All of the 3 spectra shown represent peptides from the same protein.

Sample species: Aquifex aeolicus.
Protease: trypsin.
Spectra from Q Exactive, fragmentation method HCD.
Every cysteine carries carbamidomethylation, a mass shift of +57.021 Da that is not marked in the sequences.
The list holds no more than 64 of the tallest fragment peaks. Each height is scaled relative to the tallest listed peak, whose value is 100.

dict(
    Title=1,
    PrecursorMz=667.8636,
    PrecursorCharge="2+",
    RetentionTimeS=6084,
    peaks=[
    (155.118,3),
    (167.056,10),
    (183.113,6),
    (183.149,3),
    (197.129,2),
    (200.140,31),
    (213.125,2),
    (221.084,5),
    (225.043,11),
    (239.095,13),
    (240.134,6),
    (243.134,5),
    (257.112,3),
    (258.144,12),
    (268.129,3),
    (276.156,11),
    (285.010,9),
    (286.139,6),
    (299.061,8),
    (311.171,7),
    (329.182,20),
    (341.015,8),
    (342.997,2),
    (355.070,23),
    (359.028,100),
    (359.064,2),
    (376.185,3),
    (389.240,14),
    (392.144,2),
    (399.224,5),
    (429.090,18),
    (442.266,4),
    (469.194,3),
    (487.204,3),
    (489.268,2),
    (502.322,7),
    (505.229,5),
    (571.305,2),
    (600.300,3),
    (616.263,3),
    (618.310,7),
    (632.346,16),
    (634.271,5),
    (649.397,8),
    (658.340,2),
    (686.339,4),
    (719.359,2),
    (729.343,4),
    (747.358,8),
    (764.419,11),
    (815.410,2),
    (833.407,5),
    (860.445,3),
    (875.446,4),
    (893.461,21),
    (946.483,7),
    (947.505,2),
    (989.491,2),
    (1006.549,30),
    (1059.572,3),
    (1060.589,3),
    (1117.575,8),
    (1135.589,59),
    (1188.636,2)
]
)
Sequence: AKELEDFLLEK
Chance of being right: 99%
Could also be: n/a
Matched peaks: 276.156 y2, 389.240 y3, 502.322 y4, 649.397 y5, 764.419 y6, 893.461 y7, 1006.549 y8, 1135.589 y9, 632.346 y10^2+, 200.140 b2, 329.182 b3, 442.266 b4, 571.305 b5, 686.339 b6, 833.407 b7, 946.483 b8, 1059.572 b9, 258.144 y2-H2O, 875.446 y7-H2O, 1117.575 y9-H2O, 183.113 b2-NH3, 311.171 b3-H2O, 658.340 a6, 243.134 internal EL, 376.185 internal DFL, 392.144 internal EDF, 487.204 internal ELED, 489.268 internal DFLL, 505.229 internal LEDF

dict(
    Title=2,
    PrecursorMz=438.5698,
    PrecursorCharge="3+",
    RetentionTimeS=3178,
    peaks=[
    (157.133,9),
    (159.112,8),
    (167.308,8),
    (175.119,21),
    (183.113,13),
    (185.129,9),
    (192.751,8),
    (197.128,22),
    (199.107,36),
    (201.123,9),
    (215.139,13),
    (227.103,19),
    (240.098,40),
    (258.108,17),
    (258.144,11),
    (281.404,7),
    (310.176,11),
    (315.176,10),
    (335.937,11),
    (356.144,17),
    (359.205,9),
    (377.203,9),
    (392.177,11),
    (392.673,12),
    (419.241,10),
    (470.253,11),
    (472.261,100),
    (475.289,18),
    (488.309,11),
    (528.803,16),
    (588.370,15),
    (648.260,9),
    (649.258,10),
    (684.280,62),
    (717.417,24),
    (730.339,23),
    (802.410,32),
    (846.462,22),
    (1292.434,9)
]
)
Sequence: EQIPEEIEKAK
Chance of being right: 99%
Could also be: n/a
Matched peaks: 475.289 y4, 588.370 y5, 717.417 y6, 359.205 y6^2+, 846.462 y7, 472.261 y8^2+, 315.176 y8^3+, 528.803 y9^2+, 258.108 b2, 201.123 y2-NH3, 240.098 b2-H2O, 356.144 internal PEE

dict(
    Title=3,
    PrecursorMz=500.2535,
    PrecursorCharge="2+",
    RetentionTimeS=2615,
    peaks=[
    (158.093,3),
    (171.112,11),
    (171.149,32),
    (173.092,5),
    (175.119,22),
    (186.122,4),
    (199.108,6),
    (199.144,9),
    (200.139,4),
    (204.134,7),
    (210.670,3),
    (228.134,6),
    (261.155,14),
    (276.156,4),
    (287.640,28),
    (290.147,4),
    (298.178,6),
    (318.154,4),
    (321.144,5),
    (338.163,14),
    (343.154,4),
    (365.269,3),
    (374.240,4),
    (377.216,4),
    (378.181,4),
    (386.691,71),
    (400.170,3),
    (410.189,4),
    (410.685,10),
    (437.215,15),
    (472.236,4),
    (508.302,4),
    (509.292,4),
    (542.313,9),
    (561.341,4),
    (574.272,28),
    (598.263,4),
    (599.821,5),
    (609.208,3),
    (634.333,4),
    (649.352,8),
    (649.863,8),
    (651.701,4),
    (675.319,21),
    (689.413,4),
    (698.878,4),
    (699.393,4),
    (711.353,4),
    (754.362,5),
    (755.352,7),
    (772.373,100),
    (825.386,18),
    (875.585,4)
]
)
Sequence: GGIPTHFDR
Chance of being right: 99%
Could also be: n/a
Matched peaks: 175.119 y1, 290.147 y2, 437.215 y3, 574.272 y4, 287.640 y4^2+, 675.319 y5, 338.163 y5^2+, 772.373 y6, 386.691 y6^2+, 228.134 b3, 825.386 b8, 158.093 y1-NH3, 754.362 y6-H2O, 755.352 y6-NH3, 378.181 y6-NH3^2+, 200.139 a3, 171.112 internal GI, 199.108 internal PT, 598.263 internal PTHFD

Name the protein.
ATP-dependent 6-phosphofructokinase (pfkA, O67605).

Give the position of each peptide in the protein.
EQIPEEIEKAK (199-209), AKELEDFLLEK (227-237), GGIPTHFDR (256-264).

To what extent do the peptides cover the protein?
The sequence coverage is 31 of 321 residues, equal to 10%.